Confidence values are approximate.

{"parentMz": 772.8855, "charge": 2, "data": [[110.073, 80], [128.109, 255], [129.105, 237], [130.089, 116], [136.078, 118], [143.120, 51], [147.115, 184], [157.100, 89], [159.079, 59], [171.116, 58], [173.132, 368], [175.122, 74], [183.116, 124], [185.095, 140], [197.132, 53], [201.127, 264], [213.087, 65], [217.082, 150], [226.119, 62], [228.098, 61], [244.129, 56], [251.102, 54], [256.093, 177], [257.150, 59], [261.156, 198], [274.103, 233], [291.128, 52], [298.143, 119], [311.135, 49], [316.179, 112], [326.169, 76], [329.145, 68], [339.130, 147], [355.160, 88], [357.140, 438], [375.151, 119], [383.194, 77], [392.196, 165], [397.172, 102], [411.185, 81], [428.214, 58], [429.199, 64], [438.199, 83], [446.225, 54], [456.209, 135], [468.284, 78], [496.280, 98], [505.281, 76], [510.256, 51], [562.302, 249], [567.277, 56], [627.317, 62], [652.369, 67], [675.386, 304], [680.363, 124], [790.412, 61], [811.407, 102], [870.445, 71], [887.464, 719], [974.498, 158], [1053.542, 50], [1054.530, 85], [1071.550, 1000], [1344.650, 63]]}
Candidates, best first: {"VTN[Deamidated]GTPSPDLGLMNK": 0.98}
Mods: deamidation on N3
Chemical formula: C65H109N17O24S
Calculated mass: 1543.7552 Da
Organism: Spodoptera frugiperda
Observed mass: 1543.756 Da
Peak annotations:
y1-NH3	130.089
y1	147.115
PD internal	213.087
TN[Deamidated] internal	217.082
y2-NH3	244.129
TN[Deamidated]G-H2O internal	256.093
y2	261.156
TN[Deamidated]G internal	274.103
b3-H2O	298.143
PDL internal	326.169
b4-H2O	355.160
TN[Deamidated]GT internal	375.151
TPSP internal	383.194
y3	392.196
PSPD internal	397.172
b5-H2O	456.209
PDLGL internal	496.280
y4	505.281
PSPDL internal	510.256
y5	562.302
PSPDLG internal	567.277
PDLGLM internal	627.317
y6	675.386
y7	790.412
y8-NH3	870.445
y8	887.464
y9	974.498
y10-H2O	1053.542
y10-NH3	1054.530
y10	1071.550
y13	1344.650

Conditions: Species in the dataset: Spodoptera frugiperda and Trichoplusia ni. Conditions of this sample: strain: Sf21; material: cells; extract: tryptic peptides, high pH reversed-phase prefractionated; method: MaxQuant Andromeda peak list, HCD FTMS. Protease used: trypsin. Note that fragments of known charge are reported as if singly charged.